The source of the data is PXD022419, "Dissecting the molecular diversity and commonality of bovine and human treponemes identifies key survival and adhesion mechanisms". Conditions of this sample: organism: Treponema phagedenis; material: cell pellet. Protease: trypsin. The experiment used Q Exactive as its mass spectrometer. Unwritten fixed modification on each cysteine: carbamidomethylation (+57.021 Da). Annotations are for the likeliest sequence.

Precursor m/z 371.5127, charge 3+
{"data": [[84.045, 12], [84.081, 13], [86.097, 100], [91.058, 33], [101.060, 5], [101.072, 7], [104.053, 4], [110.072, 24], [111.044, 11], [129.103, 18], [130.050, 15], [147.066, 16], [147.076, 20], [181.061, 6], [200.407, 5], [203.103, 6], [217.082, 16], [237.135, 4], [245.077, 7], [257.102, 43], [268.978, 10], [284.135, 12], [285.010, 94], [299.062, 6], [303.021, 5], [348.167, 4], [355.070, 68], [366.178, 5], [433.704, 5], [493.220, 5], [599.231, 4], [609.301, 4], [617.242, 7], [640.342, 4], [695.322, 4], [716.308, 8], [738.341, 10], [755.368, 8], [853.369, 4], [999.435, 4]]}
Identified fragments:
147.076,y_1
284.135,y_2
640.342,y_5
755.368,y_6
999.435,y_8
130.050,y_1-NH3
366.178,y_3-NH3
738.341,y_6-NH3
433.704,y_7-H2O^2
84.045,imm. E-H2O
84.081,imm. K-NH3
86.097,imm. L/I
101.072,imm. Q
110.072,imm. H
Ranked matches: {"IDEDKEVHQ": "very strong"}
Mods: none; Explained intensity: 37%; Protein: Response regulator (FUT82_13040, A0A0B7GU24); Residues: 227-235